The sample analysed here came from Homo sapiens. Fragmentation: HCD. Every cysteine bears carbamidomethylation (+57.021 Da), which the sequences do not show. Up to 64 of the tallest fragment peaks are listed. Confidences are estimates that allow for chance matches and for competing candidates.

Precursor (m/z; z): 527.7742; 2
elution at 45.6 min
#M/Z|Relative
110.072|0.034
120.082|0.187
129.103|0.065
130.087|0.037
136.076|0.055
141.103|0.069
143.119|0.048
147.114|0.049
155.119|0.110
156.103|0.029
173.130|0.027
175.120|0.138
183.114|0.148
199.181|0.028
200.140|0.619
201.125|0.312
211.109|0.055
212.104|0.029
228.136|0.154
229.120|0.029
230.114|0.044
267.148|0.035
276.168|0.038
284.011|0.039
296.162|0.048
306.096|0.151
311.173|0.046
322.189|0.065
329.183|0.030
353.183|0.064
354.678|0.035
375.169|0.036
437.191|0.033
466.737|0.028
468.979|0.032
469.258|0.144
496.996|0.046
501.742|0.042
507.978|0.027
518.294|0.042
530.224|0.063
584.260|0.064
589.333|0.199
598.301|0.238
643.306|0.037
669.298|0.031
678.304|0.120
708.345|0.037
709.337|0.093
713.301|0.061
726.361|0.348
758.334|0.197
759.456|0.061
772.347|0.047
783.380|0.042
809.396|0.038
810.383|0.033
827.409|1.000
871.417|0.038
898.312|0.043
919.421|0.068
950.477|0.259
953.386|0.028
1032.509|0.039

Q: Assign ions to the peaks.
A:
mz,ion
175.120,y1
322.189,y2
469.258,y3
598.301,y4
726.361,y5
827.409,y6
228.136,b2
329.183,b3
708.345,y5-H2O
709.337,y5-NH3
354.678,y5-H2O++
809.396,y6-H2O
810.383,y6-NH3
211.109,b2-NH3
311.173,b3-H2O
200.140,a2
212.104,TQ-H2O internal
230.114,TQ internal
120.082,imm F

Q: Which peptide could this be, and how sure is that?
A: NLTQEFFR, confident